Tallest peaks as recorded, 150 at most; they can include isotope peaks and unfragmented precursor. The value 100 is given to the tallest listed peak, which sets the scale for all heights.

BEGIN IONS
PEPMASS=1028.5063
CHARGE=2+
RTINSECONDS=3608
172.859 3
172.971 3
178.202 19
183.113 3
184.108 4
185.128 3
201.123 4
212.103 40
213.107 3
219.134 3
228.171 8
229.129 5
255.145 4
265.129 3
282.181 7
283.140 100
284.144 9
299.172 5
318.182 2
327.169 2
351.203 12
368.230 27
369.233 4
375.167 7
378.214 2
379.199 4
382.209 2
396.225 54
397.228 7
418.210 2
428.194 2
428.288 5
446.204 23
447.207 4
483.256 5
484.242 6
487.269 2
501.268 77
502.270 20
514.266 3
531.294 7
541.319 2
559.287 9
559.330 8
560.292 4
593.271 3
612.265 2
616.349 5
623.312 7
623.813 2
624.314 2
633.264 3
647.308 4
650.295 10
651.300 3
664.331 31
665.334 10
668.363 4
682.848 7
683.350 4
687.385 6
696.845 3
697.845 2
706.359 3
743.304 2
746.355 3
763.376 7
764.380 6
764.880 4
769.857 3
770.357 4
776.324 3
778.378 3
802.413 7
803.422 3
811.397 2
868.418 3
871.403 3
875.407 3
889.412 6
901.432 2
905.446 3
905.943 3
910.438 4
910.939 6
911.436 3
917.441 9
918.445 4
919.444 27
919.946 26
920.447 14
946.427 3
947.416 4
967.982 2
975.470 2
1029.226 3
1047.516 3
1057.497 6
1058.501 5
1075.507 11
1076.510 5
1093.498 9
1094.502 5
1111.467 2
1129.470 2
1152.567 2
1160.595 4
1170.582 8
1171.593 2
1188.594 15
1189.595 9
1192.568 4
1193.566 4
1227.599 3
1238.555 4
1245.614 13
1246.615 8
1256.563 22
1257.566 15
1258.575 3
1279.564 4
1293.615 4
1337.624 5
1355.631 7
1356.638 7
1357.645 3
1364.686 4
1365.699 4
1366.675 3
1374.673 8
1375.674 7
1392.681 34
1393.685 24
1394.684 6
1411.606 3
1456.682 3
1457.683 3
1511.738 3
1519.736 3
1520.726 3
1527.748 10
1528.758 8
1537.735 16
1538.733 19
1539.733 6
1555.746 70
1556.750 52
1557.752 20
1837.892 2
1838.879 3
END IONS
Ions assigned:
219.13,y2 +IS
501.27,y5 +PNA
664.33,y6 +Y
811.40,y7 +F
868.42,y8 +G
201.12,b2 +VT
428.29,b4 +VK
559.33,b5 +M
616.35,b6 +G
687.39,b7 +A
802.41,b8 +D
917.44,b9 +D
1075.51,b11 +GT
1188.59,b12 +L
1245.61,b13 +G
623.31,b13²⁺
1392.68,b14 +F
696.85,b14²⁺
1555.75,b15 +Y
778.38,b15²⁺
1837.89,b18 +PNA
919.44,b18²⁺
483.26,y5-H2O
484.24,y5-NH3
647.31,y6-NH3
1838.88,y18-NH3
183.11,b2-H2O
282.18,b3-H2O
541.32,b5-H2O
1057.50,b11-H2O
1170.58,b12-H2O
1227.60,b13-H2O
1374.67,b14-H2O
1537.74,b15-H2O
1538.73,b15-NH3
769.86,b15-NH3²⁺
875.41,b17-NH3²⁺
910.44,b18-H2O²⁺
1047.52,a11
1160.60,a12
1364.69,a14
1527.75,a15
184.11,int PN-CO
185.13,int AI
212.10,int PN
228.17,int VK
283.14,int PNA
299.17,int NAI
318.18,int LGF
375.17,int YPN
396.23,int PNAI
446.20,int YPNA
213.11,int PN iso1
284.14,int PNA iso1
397.23,int PNAI iso1
447.21,int YPNA iso1
502.27,y5 iso1
623.81,b13²⁺ iso1
624.31,b13²⁺ iso2
665.33,y6 iso1
770.36,b15-NH3²⁺ iso1
803.42,b8 iso1
910.94,b18-H2O²⁺ iso1
911.44,b18-H2O²⁺ iso2
918.45,b9 iso1
919.95,b18²⁺ iso1
920.45,b18²⁺ iso2
1058.50,b11-H2O iso1
1076.51,b11 iso1
1171.59,b12-H2O iso1
1189.60,b12 iso1
1246.62,b13 iso1
1365.70,a14 iso1
1375.67,b14-H2O iso1
1393.69,b14 iso1
1394.68,b14 iso2
1528.76,a15 iso1
1539.73,b15-NH3 iso1
1556.75,b15 iso1
1557.75,b15 iso2
Leading candidate: VTVKMGADDGTLGFYPNAIS
Probability: 0.99
Runners-up: nothing close
Elemental formula: C91H142N22O30S
Calculated monoisotopic mass: 2054.9983 Da
Intensity explained: 74%
Source protein: Plastocyanin (LOC112274486, A9RT82)
Position in protein: 71-90
Organism: Physcomitrium patens
Observed mass: 2054.998 Da
Residues whose order the peaks leave open: V1-T2, V3-K4, G10-T11, P16-A18, I19-S20

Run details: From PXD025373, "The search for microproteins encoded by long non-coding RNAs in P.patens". Organism: Physcomitrium patens. Recorded for this sample: material: gametophore; extract: endogenous peptides. The workflow contained no protease digestion step. Acquisition details: instrument Q Exactive HF, fragmentation HCD.